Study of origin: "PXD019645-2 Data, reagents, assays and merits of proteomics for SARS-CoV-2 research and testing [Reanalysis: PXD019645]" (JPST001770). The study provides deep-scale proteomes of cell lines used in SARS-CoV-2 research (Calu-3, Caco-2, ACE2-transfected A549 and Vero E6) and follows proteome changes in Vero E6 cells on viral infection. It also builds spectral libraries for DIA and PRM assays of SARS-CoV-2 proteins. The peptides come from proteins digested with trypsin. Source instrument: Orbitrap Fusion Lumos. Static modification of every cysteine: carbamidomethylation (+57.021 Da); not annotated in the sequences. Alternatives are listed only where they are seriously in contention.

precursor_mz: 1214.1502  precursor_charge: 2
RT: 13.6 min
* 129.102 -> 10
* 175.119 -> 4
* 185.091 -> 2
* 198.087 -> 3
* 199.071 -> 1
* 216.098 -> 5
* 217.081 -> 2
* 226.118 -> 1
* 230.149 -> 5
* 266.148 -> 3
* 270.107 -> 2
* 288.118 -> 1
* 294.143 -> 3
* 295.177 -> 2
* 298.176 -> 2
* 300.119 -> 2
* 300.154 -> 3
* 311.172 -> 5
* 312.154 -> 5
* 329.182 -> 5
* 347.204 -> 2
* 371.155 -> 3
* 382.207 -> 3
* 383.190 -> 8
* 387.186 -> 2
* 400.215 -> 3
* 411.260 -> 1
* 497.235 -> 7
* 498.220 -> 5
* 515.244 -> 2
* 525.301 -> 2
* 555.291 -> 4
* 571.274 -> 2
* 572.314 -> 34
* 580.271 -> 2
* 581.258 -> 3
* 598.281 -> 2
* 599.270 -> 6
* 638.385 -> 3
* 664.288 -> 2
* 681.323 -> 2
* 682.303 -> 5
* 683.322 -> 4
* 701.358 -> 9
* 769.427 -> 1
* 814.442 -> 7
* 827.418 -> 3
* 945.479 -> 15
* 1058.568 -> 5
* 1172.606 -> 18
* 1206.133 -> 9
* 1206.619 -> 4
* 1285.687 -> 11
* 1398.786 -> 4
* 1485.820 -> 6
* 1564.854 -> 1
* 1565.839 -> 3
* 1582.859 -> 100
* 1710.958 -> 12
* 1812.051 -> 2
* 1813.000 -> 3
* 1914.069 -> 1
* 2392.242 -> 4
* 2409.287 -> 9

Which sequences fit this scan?
  QSLADTTKPSLINIMIEPQATR (secure)

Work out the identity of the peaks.
175.119 y1; 185.091 PS internal; 198.087 b2-H2O; 199.071 b2-NH3; 216.098 b2; 217.081 DT internal; 226.118 PQ internal; 230.149 TK internal; 270.107 ADT-H2O internal; 288.118 ADT internal; 298.176 PSL internal; 300.154 LAD internal; 311.172 b3-H2O; 312.154 b3-NH3; 329.182 b3; 347.204 y3; 382.207 b4-H2O; 383.190 b4-NH3; 387.186 SLAD internal; 400.215 b4; 411.260 PSLI internal; 497.235 b5-H2O; 498.220 b5-NH3; 515.244 b5; 525.301 PSLIN internal; 555.291 y5-NH3; 572.314 y5; 598.281 b6-H2O; 599.270 b6-NH3; 638.385 PSLINI internal; 701.358 y6; 814.442 y7; 827.418 b8-H2O; 945.479 y8; 1058.568 y9; 1172.606 y10; 1285.687 y11; 1398.786 y12; 1485.820 y13; 1564.854 y14-H2O; 1565.839 y14-NH3; 1582.859 y14; 1710.958 y15

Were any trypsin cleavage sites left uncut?
Count: 0.

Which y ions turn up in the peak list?
y1, y3, y5, y6, y7, y8, y9, y10, y11, y12, y13, y14 and y15.

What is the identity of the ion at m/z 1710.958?
m/z 1710.958 corresponds to y15, i.e. the last 15 residues (KPSLINIMIEPQATR), charge 1+.

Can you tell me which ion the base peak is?
Identity of m/z 1582.859: y14 - the last 14 residues (PSLINIMIEPQATR), charge 1+.